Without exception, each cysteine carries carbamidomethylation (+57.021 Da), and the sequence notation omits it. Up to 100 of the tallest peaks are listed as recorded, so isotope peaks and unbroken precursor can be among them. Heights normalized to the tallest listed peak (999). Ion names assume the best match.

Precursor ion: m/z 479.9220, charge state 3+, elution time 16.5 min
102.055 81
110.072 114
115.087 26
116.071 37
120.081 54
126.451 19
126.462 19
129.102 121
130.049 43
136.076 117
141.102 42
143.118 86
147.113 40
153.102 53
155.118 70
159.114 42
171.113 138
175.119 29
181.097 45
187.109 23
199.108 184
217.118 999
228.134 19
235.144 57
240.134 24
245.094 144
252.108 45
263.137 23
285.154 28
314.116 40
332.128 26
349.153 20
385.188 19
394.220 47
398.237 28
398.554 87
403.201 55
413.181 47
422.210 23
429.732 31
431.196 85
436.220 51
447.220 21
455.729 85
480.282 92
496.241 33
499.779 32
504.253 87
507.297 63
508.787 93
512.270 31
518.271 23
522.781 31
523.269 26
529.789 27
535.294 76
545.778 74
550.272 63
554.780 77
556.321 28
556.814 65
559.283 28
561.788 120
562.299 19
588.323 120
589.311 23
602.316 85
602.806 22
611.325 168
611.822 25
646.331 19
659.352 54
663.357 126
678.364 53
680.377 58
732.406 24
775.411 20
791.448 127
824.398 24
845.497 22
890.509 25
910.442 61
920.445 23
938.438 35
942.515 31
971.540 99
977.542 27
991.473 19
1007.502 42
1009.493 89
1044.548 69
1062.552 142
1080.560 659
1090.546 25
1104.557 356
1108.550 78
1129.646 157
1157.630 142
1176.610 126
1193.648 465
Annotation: 217.118 y2 | 775.411 y7 | 171.113 b2 | 398.237 b4 | 535.294 b5 | 663.357 b6 | 791.448 b7 | 518.271 b9++ | 561.788 b10++ | 611.325 b11++ | 102.055 y1-H2O | 199.108 y2-H2O | 153.102 b2-H2O | 646.331 b6-NH3 | 971.540 b9-CH4SO | 1104.557 b10-H2O | 602.316 b11-H2O++ | 602.806 b11-NH3++ | 143.118 a2 | 285.154 internal GIN | 314.116 internal PM(+15.99)S-H2O | 332.128 internal PM(+15.99)S | 394.220 internal HQK | 431.196 internal PM(+15.99)SV | 110.072 H immonium | 611.822 b11++ M+1
Assignment: IGINHQKPM(+15.99)SVPT 98%
Chemical formula: C62H104N18O19S; Precursor mass error: -0.3 ppm; Protein match: Tubulin alpha chain (SMACR_04628, A0A8S9A4Y9); Protein positions: 354-366; Measured neutral mass: 1436.744 Da; Cleavage: one end was not made by the enzyme

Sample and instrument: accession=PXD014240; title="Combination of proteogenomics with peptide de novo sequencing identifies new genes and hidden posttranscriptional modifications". Source species: Sordaria macrospora. Experimental condition: strain: R19027 (wild type); genotype: wild type; genome: PRJNA391581; material: mycelium; time: 7 days; medium: BMM liquid medium; method: trypsin digestion, pH 8. The proteins underwent trypsin digestion.